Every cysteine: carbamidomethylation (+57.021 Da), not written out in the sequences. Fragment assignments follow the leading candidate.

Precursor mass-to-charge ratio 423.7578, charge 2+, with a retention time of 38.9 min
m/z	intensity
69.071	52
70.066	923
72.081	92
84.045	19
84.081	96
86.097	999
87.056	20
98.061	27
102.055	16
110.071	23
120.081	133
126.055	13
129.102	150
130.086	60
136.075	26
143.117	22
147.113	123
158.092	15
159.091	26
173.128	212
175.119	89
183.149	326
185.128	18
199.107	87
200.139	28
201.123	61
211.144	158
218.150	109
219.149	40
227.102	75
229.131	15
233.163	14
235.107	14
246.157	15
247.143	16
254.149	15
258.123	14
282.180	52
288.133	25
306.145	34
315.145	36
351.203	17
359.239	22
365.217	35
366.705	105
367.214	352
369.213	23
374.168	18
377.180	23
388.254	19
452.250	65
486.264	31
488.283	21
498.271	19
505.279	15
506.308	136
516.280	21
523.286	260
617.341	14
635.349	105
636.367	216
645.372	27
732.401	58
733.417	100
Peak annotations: [(147.113, "y1 +K"), (218.150, "y2 +A"), (365.217, "y3 +F"), (452.250, "y4 +S"), (523.286, "y5 +A"), (636.367, "y6 +L"), (733.417, "y7 +P"), (367.214, "y7++"), (211.144, "b2 +IP"), (129.102, "y1-H2O"), (130.086, "y1-NH3"), (200.139, "y2-H2O"), (201.123, "y2-NH3"), (505.279, "y5-H2O"), (183.149, "a2"), (185.128, "internal-LA"), (235.107, "internal-SF"), (282.180, "internal-PLA"), (288.133, "internal-ASF-H2O"), (306.145, "internal-ASF"), (369.213, "internal-PLAS"), (377.180, "internal-ASFA"), (516.280, "internal-PLASF"), (70.066, "P immonium"), (84.081, "K-NH3 immonium"), (86.097, "L/I immonium"), (120.081, "F immonium")]
Peptide: IPLASFAK
Match confidence: 99%
Modifications: none | Theoretical neutral mass: 845.5011 Da | Error: -0.0 ppm | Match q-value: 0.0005 | Source protein: Uncharacterized protein (PHATRDRAFT_44298, B7FTM0) | Position in protein: 1632-1639 | Protein's organism: Phaeodactylum tricornutum | Observed mass: 845.501 Da

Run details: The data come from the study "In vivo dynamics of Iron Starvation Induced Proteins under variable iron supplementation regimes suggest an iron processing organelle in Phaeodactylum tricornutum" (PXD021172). Sampled organism(s): Phaeodactylum tricornutum. The sample: material: cells. Enzyme used for proteolysis: trypsin. Mass spectrometer: Q Exactive Plus.